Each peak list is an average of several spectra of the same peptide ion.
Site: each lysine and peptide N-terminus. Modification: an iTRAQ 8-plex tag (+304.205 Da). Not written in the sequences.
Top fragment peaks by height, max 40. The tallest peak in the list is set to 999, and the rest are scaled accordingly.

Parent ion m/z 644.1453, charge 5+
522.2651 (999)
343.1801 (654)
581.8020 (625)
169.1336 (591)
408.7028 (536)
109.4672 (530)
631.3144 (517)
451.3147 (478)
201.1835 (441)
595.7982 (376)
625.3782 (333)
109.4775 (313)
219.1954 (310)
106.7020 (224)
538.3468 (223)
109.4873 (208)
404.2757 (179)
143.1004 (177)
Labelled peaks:
m/z 451.3147: y1 +K
m/z 538.3468: y2 +S
m/z 625.3782: y3 +S
m/z 343.1801: b3++ +EHN
m/z 408.7028: b4++ +M
m/z 522.2651: b7++ +LGG
m/z 595.7982: b8++ +F
m/z 631.3144: b9++ +A
Call: EHNMLGGFAFIGEGIPVATGAAFSSK (90%)
Chemical formula: C132[13C]14H226N36[15N]2O41S
Monoisotopic mass: 3215.6899 Da
Bonds covered: 8 of 25
Order not shown by the fragments: E1-N3, L5-G7, F10-F23

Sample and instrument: Sample species: Arabidopsis thaliana. Precursors were fragmented using HCD.